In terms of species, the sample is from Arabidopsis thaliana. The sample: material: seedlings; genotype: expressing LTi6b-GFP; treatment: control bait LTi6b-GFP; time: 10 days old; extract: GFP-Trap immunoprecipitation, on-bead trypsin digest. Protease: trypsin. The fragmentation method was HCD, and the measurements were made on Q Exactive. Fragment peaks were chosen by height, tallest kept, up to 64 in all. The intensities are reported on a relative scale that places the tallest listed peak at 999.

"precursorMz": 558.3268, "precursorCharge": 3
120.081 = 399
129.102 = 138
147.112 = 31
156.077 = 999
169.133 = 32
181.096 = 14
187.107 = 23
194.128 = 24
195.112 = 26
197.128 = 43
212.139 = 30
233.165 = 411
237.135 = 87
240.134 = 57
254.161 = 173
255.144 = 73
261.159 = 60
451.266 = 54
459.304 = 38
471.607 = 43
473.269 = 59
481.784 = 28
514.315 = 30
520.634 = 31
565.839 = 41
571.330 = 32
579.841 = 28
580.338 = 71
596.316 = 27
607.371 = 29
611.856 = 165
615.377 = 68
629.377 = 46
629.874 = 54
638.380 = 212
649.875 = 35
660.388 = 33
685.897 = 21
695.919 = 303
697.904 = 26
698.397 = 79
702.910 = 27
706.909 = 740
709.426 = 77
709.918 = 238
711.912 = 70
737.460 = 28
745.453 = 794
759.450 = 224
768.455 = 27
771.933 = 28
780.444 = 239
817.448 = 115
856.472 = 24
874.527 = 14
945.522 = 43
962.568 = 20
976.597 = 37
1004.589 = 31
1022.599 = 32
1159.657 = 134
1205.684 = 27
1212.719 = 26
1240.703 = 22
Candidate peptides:
1. IFPRPTSGPLRPVVH (99%)
Modified residues: none | Molecular formula: C78H125N23O18 | Precursor error: +0.8 ppm | Share of listed intensity explained: 64% | Backbone bonds with an ion: 10 of 14 | Precursor neutral mass: 1671.959 Da | Residues whose order the peaks leave open: P3-R4, P5-S7, P9-L10
Annotated peaks:
120.081 = 399 = imm(F)
129.102 = 138 = none
147.112 = 31 = none
156.077 = 999 = y1
169.133 = 32 = int(PV-CO)
181.096 = 14 = none
187.107 = 23 = none
194.128 = 24 = none
195.112 = 26 = none
197.128 = 43 = int(PV)
212.139 = 30 = none
233.165 = 411 = a2
237.135 = 87 = y2-H2O
240.134 = 57 = none
254.161 = 173 = int(PR)
255.144 = 73 = y2
261.159 = 60 = b2
451.266 = 54 = y4
459.304 = 38 = none
471.607 = 43 = y13 3+
473.269 = 59 = none
481.784 = 28 = none
514.315 = 30 = b4
520.634 = 31 = y14 3+
565.839 = 41 = none
571.330 = 32 = y11-H2O 2+
579.841 = 28 = none
580.338 = 71 = y11 2+
596.316 = 27 = int(PRPTSG)
607.371 = 29 = y5
611.856 = 165 = b11 2+
615.377 = 68 = none
629.377 = 46 = none
629.874 = 54 = none
638.380 = 212 = none
649.875 = 35 = y12-NH3 2+
660.388 = 33 = b12 2+
685.897 = 21 = none
695.919 = 303 = none
697.904 = 26 = y13-H2O 2+
698.397 = 79 = y13-NH3 2+
702.910 = 27 = none
706.909 = 740 = y13 2+
709.426 = 77 = none
709.918 = 238 = b13 2+
711.912 = 70 = none
737.460 = 28 = none
745.453 = 794 = none
759.450 = 224 = b14 2+
768.455 = 27 = none
771.933 = 28 = y14-NH3 2+
780.444 = 239 = y14 2+
817.448 = 115 = none
856.472 = 24 = b8
874.527 = 14 = y8
945.522 = 43 = none
962.568 = 20 = none
976.597 = 37 = none
1004.589 = 31 = none
1022.599 = 32 = none
1159.657 = 134 = y11
1205.684 = 27 = b11-NH3
1212.719 = 26 = none
1240.703 = 22 = none